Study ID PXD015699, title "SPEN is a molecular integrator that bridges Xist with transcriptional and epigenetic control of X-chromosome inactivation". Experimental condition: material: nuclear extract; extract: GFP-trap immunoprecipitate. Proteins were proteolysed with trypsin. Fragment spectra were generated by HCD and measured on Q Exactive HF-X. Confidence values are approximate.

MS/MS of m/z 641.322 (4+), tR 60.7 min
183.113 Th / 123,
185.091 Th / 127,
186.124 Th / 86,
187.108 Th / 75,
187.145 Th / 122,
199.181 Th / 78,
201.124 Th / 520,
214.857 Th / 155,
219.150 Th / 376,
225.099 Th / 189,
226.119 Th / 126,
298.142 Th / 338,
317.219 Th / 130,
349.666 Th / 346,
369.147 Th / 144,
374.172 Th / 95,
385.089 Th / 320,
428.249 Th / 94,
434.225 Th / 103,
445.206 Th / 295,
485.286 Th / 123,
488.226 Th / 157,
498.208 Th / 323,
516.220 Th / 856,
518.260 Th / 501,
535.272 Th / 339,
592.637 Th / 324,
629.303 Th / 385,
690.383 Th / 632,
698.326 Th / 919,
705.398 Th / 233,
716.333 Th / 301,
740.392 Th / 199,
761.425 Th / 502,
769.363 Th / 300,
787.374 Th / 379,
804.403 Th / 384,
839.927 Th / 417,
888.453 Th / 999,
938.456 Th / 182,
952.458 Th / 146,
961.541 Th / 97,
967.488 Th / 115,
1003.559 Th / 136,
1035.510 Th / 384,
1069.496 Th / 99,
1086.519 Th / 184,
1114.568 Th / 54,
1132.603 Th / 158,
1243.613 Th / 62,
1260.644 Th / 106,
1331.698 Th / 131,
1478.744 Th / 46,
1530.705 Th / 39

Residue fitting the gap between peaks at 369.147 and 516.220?
Taking the difference yields 147.073, in agreement with phenylalanine (F), residue mass 147.068.

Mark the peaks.
183.113 -> int LS-H2O, 201.124 -> int LS, 225.099 -> b2, 298.142 -> int PAE, 317.219 -> y3, 349.666 -> b7-H2O++, 369.147 -> b4, 374.172 -> int PFE, 428.249 -> y4-H2O, 445.206 -> int PAEF, 488.226 -> a5, 498.208 -> b5-H2O, 516.220 -> b5, 592.637 -> y16+++, 629.303 -> b6, 690.383 -> y6, 698.326 -> b7-H2O, 716.333 -> b7, 761.425 -> y7, 769.363 -> b8-H2O, 787.374 -> b8, 804.403 -> y14++, 839.927 -> y15++, 888.453 -> y16++, 967.488 -> y18++, 1003.559 -> y9, 1132.603 -> y10, 1331.698 -> y12

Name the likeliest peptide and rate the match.
HSGSFLSAPAEFAQENKAPFEAVK (0.99)

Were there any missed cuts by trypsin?
The sequence shows 1: after K17.

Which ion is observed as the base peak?
m/z 888.453 is labelled y16++, which refers to the last 16 residues (PAEFAQENKAPFEAVK), charge 2+.

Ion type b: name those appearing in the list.
b2, b4, b5, b6, b7 and b8.